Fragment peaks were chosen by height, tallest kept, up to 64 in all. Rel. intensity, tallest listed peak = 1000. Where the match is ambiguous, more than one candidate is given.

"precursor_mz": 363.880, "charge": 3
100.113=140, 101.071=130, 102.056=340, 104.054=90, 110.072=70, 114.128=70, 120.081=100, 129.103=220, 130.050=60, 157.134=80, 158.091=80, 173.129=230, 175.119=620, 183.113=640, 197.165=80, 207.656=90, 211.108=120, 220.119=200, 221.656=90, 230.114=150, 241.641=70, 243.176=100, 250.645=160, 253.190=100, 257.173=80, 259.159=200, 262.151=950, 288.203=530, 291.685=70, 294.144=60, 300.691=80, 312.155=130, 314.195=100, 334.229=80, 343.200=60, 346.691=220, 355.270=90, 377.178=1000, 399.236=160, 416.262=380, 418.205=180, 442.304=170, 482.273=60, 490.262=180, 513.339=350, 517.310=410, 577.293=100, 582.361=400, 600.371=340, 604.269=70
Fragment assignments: imm E at 102.056, y1-17 at 158.091, y1 at 175.119, b5^2+ at 257.173, b6-18^2+ at 291.685, b6^2+ at 300.691, b3 at 355.270, y4 at 490.262, b5 at 513.339, y5 at 577.293, b6-18 at 582.361, b6 at 600.371
Candidate: LKLGTSVSER
Confidence in the match: 50%

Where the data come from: The biological source of the sample is Mus musculus. Conditions of this sample: material: brain. Enzyme used for proteolysis: trypsin. Source instrument: Q Exactive.